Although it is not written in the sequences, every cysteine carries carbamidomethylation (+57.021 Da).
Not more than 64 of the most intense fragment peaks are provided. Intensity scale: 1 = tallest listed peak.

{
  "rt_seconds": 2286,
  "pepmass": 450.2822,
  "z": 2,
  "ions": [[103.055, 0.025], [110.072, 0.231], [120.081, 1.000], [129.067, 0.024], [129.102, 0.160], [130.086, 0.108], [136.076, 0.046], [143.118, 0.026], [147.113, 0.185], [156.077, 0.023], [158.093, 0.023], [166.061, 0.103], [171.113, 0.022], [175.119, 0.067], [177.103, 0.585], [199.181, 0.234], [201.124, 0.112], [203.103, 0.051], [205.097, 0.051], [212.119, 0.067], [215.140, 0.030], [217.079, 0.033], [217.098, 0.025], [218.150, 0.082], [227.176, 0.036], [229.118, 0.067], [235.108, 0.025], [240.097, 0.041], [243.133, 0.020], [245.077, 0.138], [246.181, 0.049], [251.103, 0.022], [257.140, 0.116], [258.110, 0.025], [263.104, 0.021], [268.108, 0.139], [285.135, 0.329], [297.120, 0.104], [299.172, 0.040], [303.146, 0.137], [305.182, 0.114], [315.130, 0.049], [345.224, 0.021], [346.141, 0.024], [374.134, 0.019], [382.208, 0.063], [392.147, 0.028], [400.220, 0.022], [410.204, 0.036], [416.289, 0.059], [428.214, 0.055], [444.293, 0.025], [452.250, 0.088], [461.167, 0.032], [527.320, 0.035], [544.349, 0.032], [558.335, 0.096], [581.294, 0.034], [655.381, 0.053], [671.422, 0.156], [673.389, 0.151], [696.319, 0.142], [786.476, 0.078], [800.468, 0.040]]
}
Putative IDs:
1. LLEQGLVK [firm, 99%]
Modified residues: none | Chemical formula: C41H74N10O12 | Precursor mass error: +1.2 ppm | Share of listed intensity explained: 19% | Backbone bonds with an ion: 6 of 7 | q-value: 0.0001
Fragment ions: 129.10: y1-H2O; 130.09: y1-NH3; 147.11: y1; 199.18: a2; 227.18: b2; 246.18: y2; 416.29: y4; 527.32: y5-NH3; 544.35: y5; 655.38: y6-H2O; 673.39: y6; 786.48: y7
Probable co-eluting peptide: VEINVAVR [z=2] - 175.12: y1; 229.12: b2; 345.22: y3; 444.29: y4; 558.34: y5; 671.42: y6; 800.47: y7

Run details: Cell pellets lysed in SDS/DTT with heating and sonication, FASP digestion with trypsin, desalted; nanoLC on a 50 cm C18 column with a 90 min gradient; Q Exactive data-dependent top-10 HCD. Sample conditions: material: cell pellet. Proteolysis was carried out with trypsin. Spectrometer: Q Exactive.